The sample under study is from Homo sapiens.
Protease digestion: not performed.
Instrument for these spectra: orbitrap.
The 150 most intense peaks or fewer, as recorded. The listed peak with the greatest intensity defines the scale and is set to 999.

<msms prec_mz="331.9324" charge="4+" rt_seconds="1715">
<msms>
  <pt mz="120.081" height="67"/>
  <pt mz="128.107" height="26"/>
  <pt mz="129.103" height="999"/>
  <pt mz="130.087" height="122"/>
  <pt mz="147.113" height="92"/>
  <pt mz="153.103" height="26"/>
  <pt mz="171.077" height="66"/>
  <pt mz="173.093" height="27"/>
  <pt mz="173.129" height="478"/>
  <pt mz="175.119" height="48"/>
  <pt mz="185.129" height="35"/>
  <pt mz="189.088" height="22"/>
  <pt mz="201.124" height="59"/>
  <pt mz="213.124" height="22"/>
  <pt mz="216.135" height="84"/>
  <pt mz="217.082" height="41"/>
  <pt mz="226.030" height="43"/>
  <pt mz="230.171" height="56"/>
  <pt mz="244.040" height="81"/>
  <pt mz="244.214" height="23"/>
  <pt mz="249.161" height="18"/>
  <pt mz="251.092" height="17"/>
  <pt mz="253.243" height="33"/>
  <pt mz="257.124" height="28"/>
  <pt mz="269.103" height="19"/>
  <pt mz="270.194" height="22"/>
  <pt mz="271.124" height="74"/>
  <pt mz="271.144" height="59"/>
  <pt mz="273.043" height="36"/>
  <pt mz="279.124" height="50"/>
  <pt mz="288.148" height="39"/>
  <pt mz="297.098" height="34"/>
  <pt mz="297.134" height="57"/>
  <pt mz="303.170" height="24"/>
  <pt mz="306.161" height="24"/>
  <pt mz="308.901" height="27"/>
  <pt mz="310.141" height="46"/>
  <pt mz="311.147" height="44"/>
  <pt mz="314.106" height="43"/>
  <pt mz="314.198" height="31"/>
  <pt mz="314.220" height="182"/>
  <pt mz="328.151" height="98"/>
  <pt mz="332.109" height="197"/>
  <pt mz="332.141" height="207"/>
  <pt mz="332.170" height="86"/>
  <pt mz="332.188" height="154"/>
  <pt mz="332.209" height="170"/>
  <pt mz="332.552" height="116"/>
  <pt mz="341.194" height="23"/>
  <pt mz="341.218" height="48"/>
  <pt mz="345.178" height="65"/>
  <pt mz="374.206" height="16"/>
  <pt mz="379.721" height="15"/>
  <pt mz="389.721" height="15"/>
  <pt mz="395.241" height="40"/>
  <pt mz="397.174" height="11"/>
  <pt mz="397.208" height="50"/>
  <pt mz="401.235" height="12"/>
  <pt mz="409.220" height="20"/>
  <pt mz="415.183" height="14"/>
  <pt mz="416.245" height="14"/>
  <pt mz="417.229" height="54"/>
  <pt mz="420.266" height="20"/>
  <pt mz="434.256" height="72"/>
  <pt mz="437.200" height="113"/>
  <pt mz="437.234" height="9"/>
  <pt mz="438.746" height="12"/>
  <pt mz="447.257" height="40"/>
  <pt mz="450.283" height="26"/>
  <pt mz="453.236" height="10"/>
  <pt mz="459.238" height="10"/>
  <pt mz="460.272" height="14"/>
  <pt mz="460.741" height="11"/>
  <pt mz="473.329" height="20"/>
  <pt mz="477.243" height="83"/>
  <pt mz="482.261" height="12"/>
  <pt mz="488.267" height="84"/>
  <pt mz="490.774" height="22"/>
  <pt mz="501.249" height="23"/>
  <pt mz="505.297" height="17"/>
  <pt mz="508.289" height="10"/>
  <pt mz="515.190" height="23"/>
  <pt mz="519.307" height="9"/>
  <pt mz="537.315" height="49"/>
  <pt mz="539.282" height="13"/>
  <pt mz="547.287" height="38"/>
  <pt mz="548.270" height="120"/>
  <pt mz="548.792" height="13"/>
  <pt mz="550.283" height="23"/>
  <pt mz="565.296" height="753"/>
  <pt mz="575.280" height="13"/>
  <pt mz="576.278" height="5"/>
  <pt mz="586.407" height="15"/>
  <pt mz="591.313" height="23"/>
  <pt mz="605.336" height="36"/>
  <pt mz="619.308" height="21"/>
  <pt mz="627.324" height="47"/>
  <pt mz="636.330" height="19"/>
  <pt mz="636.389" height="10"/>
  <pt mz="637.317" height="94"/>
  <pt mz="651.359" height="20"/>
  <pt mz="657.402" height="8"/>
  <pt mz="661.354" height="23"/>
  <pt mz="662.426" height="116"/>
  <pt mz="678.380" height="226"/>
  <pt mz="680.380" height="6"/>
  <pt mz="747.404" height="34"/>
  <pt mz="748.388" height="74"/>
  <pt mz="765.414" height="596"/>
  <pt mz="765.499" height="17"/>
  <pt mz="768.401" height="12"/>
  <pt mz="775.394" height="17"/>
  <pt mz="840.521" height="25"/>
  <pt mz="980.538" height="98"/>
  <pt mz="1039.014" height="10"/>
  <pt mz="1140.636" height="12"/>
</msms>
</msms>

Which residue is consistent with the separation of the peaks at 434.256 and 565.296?
gap=131.040; residue=methionine (M); residue mass=131.040

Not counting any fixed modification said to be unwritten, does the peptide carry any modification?
No modifications to list.

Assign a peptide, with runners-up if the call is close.
KTDSKSIMRMK, secure, 99%

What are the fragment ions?
147.113 is y1 | 434.256 is y3 | 565.296 is y4 | 678.380 is y5 | 765.414 is y6 | 447.257 is y7++ | 980.538 is y8 | 490.774 is y8++ | 345.178 is b3 | 173.093 is b3++ | 129.103 is y1-H2O | 130.087 is y1-NH3 | 416.245 is y3-H2O | 417.229 is y3-NH3 | 547.287 is y4-H2O | 548.270 is y4-NH3 | 661.354 is y5-NH3 | 747.404 is y6-H2O | 748.388 is y6-NH3 | 374.206 is y6-H2O++ | 438.746 is y7-NH3++ | 482.261 is y8-NH3++ | 539.282 is y9-H2O++ | 213.124 is b2-NH3 | 328.151 is b3-NH3 | 415.183 is b4-NH3 | 437.234 is b8-H2O++ | 401.235 is int IMR | 488.267 is int SIMR

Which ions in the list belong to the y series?
y1, y3, y4, y5, y6, y7 and y8.

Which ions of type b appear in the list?
b3.

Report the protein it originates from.
A-kinase anchor protein 13 (AKAP13, Q12802), residues 2207 to 2217.